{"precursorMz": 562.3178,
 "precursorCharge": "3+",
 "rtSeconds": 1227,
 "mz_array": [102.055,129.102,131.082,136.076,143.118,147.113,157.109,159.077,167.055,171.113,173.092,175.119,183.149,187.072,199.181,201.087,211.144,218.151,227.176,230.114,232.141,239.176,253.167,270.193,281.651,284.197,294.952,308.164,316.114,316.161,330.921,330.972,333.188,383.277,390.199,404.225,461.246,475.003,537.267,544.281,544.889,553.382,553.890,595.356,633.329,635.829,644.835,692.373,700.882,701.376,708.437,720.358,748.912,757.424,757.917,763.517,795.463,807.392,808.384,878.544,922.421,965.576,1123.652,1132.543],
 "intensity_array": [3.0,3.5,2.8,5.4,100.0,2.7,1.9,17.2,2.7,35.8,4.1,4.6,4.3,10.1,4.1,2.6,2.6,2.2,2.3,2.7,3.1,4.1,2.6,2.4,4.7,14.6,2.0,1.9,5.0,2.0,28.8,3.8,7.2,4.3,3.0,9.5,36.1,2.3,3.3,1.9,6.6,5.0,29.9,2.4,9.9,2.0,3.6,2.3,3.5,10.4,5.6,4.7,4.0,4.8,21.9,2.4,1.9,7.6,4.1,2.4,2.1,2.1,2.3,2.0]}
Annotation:
- 131.082: int SA-CO
- 143.118: a2
- 157.109: y1-H2O
- 159.077: int SA
- 171.113: b2
- 173.092: int AT
- 175.119: y1
- 183.149: int PL-CO
- 199.181: int IL-CO
- 211.144: int PL
- 227.176: int IL
- 230.114: int ATG
- 232.141: y2
- 270.193: int IR
- 281.651: y6(2+)
- 284.197: b3
- 308.164: y7-H2O(2+)
- 316.161: y3-NH3
- 333.188: y3
- 383.277: int LIR
- 404.225: y4
- 461.246: y5
- 544.281: y6-H2O
- 553.382: b5
- 633.329: y7
- 635.829: y13-H2O(2+)
- 644.835: y13(2+)
- 692.373: y14-H2O(2+)
- 701.376: y14(2+)
- 720.358: y8
- 748.912: y15-H2O(2+)
- 757.917: y15(2+)
- 763.517: b7
- 807.392: y9
- 878.544: b8
- 922.421: y10
- 965.576: b9
- 1123.652: b11
Top hit: GILIRPLN[+0.9840]SSATGATGR
Assignment confidence: secure, 99%
Could also be: none in contention
Formula: C71H125N23O24
Precursor mass error: +2.8 ppm
Matched intensity: 70%
Bond coverage: 14 of 16
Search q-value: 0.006
Measured neutral mass: 1683.932 Da
Residues whose order the peaks leave open: G1-I2, P6-L7

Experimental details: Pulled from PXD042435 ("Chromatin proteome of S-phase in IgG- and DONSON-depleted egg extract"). The sample is from Xenopus laevis. Conditions of this sample: material: egg extract replicating chromatin; fraction: band 09. Protein cleavage by trypsin. The measurements were made on Orbitrap Fusion Lumos.